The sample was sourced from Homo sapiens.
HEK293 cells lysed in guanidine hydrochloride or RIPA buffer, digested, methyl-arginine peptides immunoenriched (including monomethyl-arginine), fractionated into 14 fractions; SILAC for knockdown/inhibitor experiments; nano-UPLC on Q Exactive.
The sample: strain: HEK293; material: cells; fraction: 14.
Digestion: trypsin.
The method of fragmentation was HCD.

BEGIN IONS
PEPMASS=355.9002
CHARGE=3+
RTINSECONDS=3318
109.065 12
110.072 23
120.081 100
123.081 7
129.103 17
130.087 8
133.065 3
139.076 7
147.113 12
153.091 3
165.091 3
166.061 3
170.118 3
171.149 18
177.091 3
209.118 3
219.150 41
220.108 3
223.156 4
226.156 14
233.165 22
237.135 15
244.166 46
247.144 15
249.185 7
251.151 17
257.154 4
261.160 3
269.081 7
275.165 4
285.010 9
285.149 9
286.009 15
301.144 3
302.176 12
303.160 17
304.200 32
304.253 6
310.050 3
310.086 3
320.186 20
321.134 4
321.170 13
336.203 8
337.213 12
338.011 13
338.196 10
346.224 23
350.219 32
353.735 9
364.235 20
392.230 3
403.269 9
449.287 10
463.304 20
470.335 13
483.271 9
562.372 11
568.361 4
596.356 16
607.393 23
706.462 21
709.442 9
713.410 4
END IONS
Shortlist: {"LFVVHLLPK": "99%"}
Formula: C54H88N12O10; Source protein: Centrosomal protein of 72 kDa (CEP72, Q9P209); Location: 122-130; Organism: Homo sapiens; Residues the ladder does not order: L1-F2
Annotation: 120.08 (imm. F), 244.17 (y2), 219.15 (FV-CO internal), 304.20 (y5(2+)), 350.22 (VHL internal), 110.07 (imm. H), 607.39 (y5), 233.17 (a2), 706.46 (y6), 364.24 (HLL internal), 463.30 (VHLL internal), 129.10 (y1-H2O), 251.15 (HL internal), 596.36 (b5), 237.14 (VH internal), 247.14 (FV internal), 226.16 (y2-H2O), 470.34 (y4), 147.11 (y1), 449.29 (VVHL internal), 483.27 (FVVH internal), 353.74 (y6(2+)), 709.44 (b6), 403.27 (y7(2+)), 336.20 (VVH internal), 130.09 (y1-NH3), 223.16 (HL-CO internal), 568.36 (a5), 261.16 (b2)